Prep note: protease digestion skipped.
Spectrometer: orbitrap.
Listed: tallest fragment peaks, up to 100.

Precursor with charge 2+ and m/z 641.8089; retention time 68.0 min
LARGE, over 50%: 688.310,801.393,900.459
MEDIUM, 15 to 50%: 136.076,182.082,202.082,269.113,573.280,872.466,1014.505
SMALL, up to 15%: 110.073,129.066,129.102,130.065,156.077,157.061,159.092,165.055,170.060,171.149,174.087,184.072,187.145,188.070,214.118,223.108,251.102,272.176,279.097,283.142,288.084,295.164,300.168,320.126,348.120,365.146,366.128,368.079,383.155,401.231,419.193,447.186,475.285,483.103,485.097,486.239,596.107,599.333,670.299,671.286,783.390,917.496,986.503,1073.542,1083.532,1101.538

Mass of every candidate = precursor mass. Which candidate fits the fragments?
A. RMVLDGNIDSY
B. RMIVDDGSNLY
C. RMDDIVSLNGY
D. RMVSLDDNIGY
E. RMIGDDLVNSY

RMIGDDLVNSY (E). Tally of matched b and y ions: 4 for A, 4 for B, 2 for C, 2 for D and 10 for E.

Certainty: high
Fragment ions: y1 = 182.082, y2 = 269.113, y3 = 383.155, b3 = 401.231, b5 = 573.280, b6 = 688.310, b7 = 801.393, b8 = 900.459, b9 = 1014.505, b10 = 1101.538, y2-H2O = 251.102, y3-H2O = 365.146, y3-NH3 = 366.128, b6-H2O = 670.299, b6-NH3 = 671.286, b7-H2O = 783.390, b10-H2O = 1083.532, a8 = 872.466, a9 = 986.503, a10 = 1073.542, int(NS-CO) = 174.087, int(NS-H2O) = 184.072, int(NS) = 202.082, int(VN) = 214.118, int(GDD) = 288.084, imm. Y = 136.076